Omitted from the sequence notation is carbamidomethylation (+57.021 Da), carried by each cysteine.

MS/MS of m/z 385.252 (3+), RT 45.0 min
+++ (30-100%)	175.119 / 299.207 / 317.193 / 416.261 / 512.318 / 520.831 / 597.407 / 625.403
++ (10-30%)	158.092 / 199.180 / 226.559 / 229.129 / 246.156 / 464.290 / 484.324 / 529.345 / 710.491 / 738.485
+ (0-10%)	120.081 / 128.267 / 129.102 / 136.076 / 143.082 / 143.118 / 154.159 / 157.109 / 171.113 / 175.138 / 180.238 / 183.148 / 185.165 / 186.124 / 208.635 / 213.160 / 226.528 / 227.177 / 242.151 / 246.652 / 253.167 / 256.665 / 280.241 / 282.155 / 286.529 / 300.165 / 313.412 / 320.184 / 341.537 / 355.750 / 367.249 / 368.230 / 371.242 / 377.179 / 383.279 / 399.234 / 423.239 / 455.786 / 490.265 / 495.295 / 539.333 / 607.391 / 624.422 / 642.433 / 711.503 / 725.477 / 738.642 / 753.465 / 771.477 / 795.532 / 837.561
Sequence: IIREIIVAAR - very high
PTMs: none
Molecular formula: C52H96N16O13
Share of listed intensity explained: 80%
Backbone bonds with an ion: 9 of 9
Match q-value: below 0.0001
Protein match: Probable transcriptional regulatory protein Ferpe_1384 (Ferpe_1384, H9UD65)
Organism: Fervidobacterium pennivorans
Measured neutral mass: 1152.734 Da
Order not fixed by the main ion series: none
Peak assignments:
175.119,y1
246.156,y2
317.193,y3
416.261,y4
208.635,y4^2
529.345,y5
642.433,y6
771.477,y7
464.290,y8^2
520.831,y9^2
227.177,b2
383.279,b3
512.318,b4
256.665,b4^2
625.403,b5
738.485,b6
837.561,b7
157.109,y1-H2O
158.092,y1-NH3
229.129,y2-NH3
300.165,y3-NH3
399.234,y4-NH3
753.465,y7-H2O
495.295,b4-NH3
607.391,b5-H2O
199.180,a2
484.324,a4
597.407,a5
710.491,a6
143.082,internal AA
143.118,internal VA-CO
171.113,internal VA
185.165,internal IV-CO
213.160,internal IV
242.151,internal VAA

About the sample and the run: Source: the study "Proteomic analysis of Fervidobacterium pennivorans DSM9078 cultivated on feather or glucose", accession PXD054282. The sample originates from Fervidobacterium pennivorans DSM 9078. Protein cleavage by trypsin. Data were collected on Orbitrap Exploris 480.